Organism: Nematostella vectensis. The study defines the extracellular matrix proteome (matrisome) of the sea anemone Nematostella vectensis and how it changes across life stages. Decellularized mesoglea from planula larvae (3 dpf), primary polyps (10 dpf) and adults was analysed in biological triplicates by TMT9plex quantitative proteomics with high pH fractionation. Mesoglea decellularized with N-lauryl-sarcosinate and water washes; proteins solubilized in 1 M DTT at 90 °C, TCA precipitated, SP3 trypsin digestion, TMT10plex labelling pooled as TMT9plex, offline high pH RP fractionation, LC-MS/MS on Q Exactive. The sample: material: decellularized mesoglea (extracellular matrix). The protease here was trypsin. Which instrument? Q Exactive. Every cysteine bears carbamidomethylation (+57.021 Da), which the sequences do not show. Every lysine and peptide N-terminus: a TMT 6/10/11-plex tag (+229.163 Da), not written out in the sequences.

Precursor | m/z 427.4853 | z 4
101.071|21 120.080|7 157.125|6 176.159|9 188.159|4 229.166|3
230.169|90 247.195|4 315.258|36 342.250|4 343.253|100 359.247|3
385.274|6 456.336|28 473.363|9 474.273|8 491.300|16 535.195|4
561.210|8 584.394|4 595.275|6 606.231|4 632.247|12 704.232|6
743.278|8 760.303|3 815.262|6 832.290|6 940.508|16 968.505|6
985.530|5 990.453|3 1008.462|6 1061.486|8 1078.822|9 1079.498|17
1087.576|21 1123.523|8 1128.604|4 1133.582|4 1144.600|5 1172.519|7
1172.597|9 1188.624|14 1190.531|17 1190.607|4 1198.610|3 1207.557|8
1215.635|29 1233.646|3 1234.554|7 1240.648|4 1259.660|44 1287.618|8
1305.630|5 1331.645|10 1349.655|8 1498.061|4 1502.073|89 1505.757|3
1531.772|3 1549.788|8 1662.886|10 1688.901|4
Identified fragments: no assignments
Leading candidate: not identified
Observed mass: 1705.912 Da